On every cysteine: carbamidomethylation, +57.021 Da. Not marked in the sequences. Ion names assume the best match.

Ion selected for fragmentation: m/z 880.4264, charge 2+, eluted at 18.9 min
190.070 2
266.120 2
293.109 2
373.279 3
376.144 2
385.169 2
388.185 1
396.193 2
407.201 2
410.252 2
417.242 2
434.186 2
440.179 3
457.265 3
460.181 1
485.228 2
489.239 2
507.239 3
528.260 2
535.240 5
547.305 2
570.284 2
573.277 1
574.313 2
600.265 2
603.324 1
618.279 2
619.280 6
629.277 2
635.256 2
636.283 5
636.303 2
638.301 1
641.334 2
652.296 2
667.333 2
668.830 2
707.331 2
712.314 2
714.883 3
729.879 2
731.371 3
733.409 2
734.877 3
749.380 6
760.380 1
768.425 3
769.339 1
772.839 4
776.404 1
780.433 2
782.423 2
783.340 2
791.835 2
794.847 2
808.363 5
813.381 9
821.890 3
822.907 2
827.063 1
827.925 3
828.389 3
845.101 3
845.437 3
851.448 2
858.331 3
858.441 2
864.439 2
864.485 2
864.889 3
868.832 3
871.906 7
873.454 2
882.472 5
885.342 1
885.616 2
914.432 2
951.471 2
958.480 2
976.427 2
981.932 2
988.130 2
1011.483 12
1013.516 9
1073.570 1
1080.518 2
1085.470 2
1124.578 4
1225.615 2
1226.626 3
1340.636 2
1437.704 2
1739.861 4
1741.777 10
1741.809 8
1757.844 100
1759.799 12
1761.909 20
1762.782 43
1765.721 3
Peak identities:
- y(4), 417.242
- y(6) +HS, 641.334
- y(9) +SGE, 914.432
- y(10) +P, 1011.483
- y(11) +L, 1124.578
- y(12) +T, 1225.615
- b(2) +EY, 293.109
- b(4) +LE, 535.240
- b(5) +T, 636.283
- b(6) +L, 749.380
- y(13)-H2O(2+), 668.830
- b(3)-H2O, 388.185
- b(5)-H2O, 618.279
- b(6)-H2O, 731.371
- precursor-NH3(2+), 871.906
Top hit: EYLETLPSGEHSGVNK
Certainty: 0.85
Modifications: none | Formula: C76H118N20O28 | Calculated monoisotopic mass: 1758.8424 Da | Matched intensity: 12% | Bonds covered: 7 of 15 | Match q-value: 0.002 | Species: Mus musculus | Cleavage: one end was not made by the enzyme | Stretches of unproven order: E1-Y2, L3-E4, S8-E10, H11-S12, G13-K16

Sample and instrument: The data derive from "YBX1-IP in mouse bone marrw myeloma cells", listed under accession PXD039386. Sample origin: Mus musculus. Digestion was done with trypsin. Note that the data were acquired on Q Exactive HF with CID fragmentation.